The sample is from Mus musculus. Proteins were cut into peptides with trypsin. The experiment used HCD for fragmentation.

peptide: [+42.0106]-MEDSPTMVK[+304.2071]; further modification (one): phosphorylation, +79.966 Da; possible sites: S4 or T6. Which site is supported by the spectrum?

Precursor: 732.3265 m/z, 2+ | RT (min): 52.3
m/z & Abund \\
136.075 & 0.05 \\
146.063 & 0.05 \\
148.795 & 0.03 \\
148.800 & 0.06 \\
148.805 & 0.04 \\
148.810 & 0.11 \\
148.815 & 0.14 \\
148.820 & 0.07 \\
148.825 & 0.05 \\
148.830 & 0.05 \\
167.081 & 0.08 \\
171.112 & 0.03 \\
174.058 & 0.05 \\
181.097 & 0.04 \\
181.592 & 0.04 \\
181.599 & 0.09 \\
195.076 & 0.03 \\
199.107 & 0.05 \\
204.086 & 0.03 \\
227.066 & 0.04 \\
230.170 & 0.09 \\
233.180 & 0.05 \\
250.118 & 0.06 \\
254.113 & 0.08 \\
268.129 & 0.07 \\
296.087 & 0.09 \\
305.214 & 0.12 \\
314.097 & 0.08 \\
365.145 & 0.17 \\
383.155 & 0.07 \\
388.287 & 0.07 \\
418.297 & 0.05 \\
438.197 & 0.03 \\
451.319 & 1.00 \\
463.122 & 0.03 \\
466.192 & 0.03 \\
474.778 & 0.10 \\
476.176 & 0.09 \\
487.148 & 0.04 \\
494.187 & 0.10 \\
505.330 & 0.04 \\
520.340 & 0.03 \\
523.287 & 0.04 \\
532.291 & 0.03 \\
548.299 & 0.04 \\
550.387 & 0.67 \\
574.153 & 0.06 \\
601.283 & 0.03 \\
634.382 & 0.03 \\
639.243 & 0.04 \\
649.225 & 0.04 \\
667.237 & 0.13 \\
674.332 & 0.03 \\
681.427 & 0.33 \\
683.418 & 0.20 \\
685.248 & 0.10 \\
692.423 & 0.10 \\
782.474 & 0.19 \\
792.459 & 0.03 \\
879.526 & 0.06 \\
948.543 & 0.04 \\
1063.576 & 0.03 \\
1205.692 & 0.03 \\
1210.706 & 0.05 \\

The residue carrying it is S4: [+42.0106]-MEDS[+79.9663]PTMVK[+304.2071]. The evidence from y4 at 782.474 and y5 at 879.526 fits S4 and not T6.

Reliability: very strong, 99%
Assigned peaks:
451.319: y1
550.387: y2
681.427: y3
782.474: y4
879.526: y5
174.058: b1
948.543: y6-H3PO4
474.778: y6-H3PO4²⁺
1063.576: y7-H3PO4
532.291: y7-H3PO4²⁺
487.148: b4-H3PO4
685.248: b6-H3PO4
146.063: a1
171.112: int(PT-CO)
181.097: int(PT-H2O)
199.107: int(PT)
305.214: cleaved tag